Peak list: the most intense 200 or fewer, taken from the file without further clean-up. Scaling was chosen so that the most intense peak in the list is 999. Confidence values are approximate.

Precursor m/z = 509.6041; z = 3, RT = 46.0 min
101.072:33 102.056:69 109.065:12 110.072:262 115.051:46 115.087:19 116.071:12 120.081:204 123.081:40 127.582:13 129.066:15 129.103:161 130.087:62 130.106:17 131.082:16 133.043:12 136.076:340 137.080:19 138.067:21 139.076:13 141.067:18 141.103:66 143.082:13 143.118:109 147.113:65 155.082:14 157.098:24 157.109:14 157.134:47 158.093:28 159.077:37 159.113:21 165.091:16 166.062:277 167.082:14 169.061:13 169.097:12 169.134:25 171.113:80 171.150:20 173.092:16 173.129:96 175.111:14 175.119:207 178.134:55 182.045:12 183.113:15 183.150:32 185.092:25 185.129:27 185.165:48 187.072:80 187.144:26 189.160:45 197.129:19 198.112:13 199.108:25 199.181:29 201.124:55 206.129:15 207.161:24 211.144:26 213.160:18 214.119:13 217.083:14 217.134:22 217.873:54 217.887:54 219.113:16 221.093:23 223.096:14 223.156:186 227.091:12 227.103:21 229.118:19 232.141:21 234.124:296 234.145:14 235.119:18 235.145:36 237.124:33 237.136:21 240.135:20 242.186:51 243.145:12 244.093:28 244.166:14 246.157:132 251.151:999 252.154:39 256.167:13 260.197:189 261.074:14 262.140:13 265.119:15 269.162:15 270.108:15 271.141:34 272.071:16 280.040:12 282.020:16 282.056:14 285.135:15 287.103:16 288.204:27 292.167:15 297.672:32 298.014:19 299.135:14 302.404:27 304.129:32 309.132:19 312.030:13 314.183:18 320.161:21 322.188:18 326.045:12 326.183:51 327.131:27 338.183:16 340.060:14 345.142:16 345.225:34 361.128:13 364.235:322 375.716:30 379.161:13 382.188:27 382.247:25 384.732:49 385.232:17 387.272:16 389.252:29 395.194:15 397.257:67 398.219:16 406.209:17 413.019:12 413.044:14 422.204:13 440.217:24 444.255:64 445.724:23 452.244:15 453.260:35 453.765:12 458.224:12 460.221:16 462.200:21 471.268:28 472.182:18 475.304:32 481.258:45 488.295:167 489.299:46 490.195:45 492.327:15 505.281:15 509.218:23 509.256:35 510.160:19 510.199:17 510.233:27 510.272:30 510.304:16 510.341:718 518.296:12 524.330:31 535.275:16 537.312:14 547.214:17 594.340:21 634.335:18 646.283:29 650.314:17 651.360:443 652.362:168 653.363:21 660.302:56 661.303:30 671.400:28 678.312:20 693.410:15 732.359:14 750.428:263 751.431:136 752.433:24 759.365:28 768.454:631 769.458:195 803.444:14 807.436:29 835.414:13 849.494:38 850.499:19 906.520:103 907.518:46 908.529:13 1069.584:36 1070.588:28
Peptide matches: {"IGEGTYGVVYK[GG]AR": "99%"}
Precursor error: +1.0 ppm | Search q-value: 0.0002 | Taxon: Homo sapiens | Observed mass: 1525.790 Da | Order taken from the database: I1-G2, E3-T5
Fragment annotation: [(102.056, "immonium E"), (136.076, "immonium Y"), (137.080, "immonium Y isotope"), (143.118, "a2"), (157.109, "y1-H2O"), (158.093, "y1-NH3"), (171.113, "b2"), (175.119, "y1"), (244.093, "int GEG"), (246.157, "y2"), (256.167, "int GVV"), (320.161, "int YGV"), (326.183, "y4^2+"), (345.142, "int GEGT"), (375.716, "y5^2+"), (379.161, "int GTYG"), (440.217, "b5-H2O"), (458.224, "b5"), (471.268, "y3-NH3"), (488.295, "y3"), (489.299, "y3 isotope"), (505.281, "int VYK[GG]"), (634.335, "y4-NH3"), (650.314, "a7"), (651.360, "y4"), (652.362, "y4 isotope"), (653.363, "y4 2nd isotope"), (660.302, "b7-H2O"), (661.303, "b7-H2O isotope"), (678.312, "b7"), (750.428, "y5"), (751.431, "y5 isotope"), (752.433, "y5 2nd isotope"), (759.365, "b8-H2O"), (849.494, "y6"), (850.499, "y6 isotope"), (906.520, "y7"), (907.518, "y7 isotope"), (908.529, "y7 2nd isotope"), (1069.584, "y8"), (1070.588, "y8 isotope")]

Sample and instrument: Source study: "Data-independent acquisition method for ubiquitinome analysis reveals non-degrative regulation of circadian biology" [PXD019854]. The sample was taken from Homo sapiens. Experimental condition: strain: U2OS; material: cells; treatment: MG132 (proteasome inhibitor); dose: 10 µM; time: 4 h; medium: DMEM with 10% fetal bovine serum; extract: diGly (K-ε-GG) antibody enrichment; fraction: pool P1. The protease here was trypsin. The spectra come from Q Exactive, and fragmentation was by HCD.